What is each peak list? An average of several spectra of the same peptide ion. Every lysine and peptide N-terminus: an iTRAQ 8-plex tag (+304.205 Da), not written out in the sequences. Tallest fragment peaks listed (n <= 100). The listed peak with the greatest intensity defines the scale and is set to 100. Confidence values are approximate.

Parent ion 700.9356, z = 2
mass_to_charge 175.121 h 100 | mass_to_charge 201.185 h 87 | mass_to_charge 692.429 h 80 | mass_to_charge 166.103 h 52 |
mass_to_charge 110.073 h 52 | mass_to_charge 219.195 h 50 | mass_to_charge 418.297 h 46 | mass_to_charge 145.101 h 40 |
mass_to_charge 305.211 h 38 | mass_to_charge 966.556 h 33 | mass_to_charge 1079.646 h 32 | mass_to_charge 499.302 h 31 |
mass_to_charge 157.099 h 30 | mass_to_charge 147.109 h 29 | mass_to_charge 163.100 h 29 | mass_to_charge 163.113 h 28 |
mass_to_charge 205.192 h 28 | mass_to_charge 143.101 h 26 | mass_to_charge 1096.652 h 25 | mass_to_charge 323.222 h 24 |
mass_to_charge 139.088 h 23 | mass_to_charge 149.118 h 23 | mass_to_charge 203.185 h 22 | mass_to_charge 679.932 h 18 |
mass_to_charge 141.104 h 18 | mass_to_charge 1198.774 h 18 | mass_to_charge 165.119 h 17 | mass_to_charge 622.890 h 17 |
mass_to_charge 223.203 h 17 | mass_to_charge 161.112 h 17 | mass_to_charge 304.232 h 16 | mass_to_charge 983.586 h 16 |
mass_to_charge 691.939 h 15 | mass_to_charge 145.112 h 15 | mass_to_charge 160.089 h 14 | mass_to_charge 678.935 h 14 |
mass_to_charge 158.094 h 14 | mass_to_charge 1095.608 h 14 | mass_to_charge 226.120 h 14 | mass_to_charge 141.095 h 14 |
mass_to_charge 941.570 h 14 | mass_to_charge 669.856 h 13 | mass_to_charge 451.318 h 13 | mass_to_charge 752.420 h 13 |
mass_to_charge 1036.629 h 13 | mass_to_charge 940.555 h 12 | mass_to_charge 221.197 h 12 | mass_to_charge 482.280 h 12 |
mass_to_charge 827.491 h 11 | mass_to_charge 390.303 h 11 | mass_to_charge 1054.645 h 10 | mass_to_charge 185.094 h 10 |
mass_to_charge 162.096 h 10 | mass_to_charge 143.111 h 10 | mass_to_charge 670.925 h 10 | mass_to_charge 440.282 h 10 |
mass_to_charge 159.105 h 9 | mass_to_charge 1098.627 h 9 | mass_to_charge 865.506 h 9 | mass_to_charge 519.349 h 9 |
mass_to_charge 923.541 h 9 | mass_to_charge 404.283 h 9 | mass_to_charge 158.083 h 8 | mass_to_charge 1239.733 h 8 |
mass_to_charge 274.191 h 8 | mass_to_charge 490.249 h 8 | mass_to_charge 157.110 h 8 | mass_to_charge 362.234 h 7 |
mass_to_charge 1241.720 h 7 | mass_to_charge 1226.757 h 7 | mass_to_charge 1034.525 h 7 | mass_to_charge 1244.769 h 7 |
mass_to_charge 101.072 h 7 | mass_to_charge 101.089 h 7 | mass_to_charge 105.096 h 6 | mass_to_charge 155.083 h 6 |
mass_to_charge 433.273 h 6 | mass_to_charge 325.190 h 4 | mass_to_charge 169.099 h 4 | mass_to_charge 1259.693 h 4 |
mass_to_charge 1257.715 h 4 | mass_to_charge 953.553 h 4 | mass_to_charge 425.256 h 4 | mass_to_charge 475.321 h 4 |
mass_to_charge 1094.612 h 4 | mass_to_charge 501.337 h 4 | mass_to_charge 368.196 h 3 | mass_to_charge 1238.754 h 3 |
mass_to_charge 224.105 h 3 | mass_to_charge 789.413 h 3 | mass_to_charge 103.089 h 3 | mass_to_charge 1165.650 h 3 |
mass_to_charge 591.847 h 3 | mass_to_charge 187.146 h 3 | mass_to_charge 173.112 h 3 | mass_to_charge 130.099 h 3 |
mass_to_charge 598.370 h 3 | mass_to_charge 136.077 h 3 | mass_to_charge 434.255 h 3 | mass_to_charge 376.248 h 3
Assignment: ITINRPQVR [very strong]
Modifications: only the fixed ones; Explained intensity: 30%; Bonds covered: 5 of 8; From protein: 1,4-dihydroxy-2-naphthoyl-CoA synthase (menB, P0ABU0); Species: Escherichia coli
What each peak is:
175.121	y1
274.191	y2
499.302	y4
983.586	y8
418.297	b1
519.349	b2
1226.757	b8
157.110	y1-H2O
158.094	y1-NH3
482.280	y4-NH3
752.420	y6-NH3
865.506	y7-NH3
966.556	y8-NH3
501.337	b2-H2O
390.303	a1
1198.774	a8
691.939	prec-H2O^2+
692.429	prec-NH3^2+
325.190	int. PQV
101.072	Imm-Q
305.211	cleaved tag

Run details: The sample is from Escherichia coli. Note that fragmentation was by HCD.